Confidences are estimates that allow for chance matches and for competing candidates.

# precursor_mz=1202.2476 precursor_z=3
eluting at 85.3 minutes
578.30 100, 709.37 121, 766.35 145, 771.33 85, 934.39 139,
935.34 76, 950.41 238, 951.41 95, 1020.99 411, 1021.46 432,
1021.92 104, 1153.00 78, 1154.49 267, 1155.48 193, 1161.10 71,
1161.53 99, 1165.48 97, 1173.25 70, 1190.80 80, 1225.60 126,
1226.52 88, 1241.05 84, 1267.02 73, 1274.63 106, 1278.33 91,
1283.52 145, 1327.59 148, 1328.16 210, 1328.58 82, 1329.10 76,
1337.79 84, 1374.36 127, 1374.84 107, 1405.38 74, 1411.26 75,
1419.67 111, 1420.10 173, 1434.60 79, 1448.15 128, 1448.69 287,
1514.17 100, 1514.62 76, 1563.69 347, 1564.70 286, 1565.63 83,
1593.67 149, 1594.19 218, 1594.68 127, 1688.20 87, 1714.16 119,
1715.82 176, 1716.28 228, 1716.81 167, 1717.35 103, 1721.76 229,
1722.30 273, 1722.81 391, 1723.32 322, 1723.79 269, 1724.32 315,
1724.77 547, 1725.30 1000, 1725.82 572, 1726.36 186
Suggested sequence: [+304.2071]-LC[+57.0215]MGPSPNLC[+57.0215]EPNNK[+304.2071]EGYYGYTGAFR selected as M+1, probability 0.80 or something else, probability 0.20
Annotated peaks: 578.30 b2; 709.37 b3; 766.35 b4; 771.33 y7; 934.39 y8; 935.34 y8 isotope; 950.41 b6; 951.41 b6 isotope; 1021.46 y15 2+; 1154.49 y10; 1155.48 y10 isotope; 1161.10 b15 2+; 1161.53 b8; 1165.48 y17 2+; 1225.60 b16 2+; 1274.63 b9; 1283.52 y11; 1327.59 y20 2+; 1420.10 y22 2+; 1434.60 b10; 1448.15 y23 2+; 1514.17 y24 2+; 1563.69 b11; 1564.70 b11 isotope; 1594.19 y25 2+; 1715.82 y12

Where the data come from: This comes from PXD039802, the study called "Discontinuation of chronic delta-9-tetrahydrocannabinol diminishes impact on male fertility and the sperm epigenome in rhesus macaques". Organism: Macaca mulatta. Sample conditions: run type: fraction series; material: seminal fluid; mixed conditions: pre-THC, moderate THC, heavy THC and post-discontinuation samples plus pooled reference. The protease used was trypsin. The mass spectrometer was Orbitrap Fusion. The fragment scans are low resolution (about ±0.5 m/z).